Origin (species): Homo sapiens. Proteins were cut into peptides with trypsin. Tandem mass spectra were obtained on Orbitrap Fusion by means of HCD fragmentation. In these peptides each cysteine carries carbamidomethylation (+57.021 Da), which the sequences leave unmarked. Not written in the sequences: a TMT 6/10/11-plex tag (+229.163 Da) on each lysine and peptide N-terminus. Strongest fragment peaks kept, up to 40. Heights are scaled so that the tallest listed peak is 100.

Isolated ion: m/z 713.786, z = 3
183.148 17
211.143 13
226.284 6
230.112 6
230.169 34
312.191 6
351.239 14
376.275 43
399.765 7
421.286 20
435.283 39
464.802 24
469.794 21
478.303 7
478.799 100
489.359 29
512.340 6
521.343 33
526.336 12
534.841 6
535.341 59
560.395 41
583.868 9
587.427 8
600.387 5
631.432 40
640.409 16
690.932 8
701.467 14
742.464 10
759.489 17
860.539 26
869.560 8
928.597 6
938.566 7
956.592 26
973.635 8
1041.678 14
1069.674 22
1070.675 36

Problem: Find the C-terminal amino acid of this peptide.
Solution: Lysine [K].

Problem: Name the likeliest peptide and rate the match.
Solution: KNPASLPLTQAALK
Certainty: 99%
Not ruled out: none found

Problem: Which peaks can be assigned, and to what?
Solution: 478.799 b5^2 | 535.341 b6^2 | 376.275 y1 | 560.395 y3 | 631.432 y4 | 435.283 b4^2 | 1070.675 y8 | 230.169 tag ion | 489.359 y2 | 860.539 y6 | 956.592 b5 | 1069.674 b6 | 469.794 b5-18^2 | 183.148 int(LP-28) | 759.489 y5 | 640.409 b8^2 | 701.467 b2 | 351.239 b2^2 | 1041.678 a6 | 211.143 int(LP) | 526.336 b6-18^2 | 742.464 y5-17 | 583.868 b7^2 | 587.427 b1 | 869.560 b4 | 690.932 b9^2 | 399.765 b3^2 | 230.112 int(TQ) | 928.597 a5 | 312.191 int(PLT)

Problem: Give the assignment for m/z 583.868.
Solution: The signal at m/z 583.868 is annotated b7^2: the first 7 residues (KNPASLP), charge 2+.

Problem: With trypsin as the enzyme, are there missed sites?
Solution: Yes, 1: after K1.

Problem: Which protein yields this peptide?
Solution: Treacle protein (TCOF1, Q13428), residues 1065 to 1078.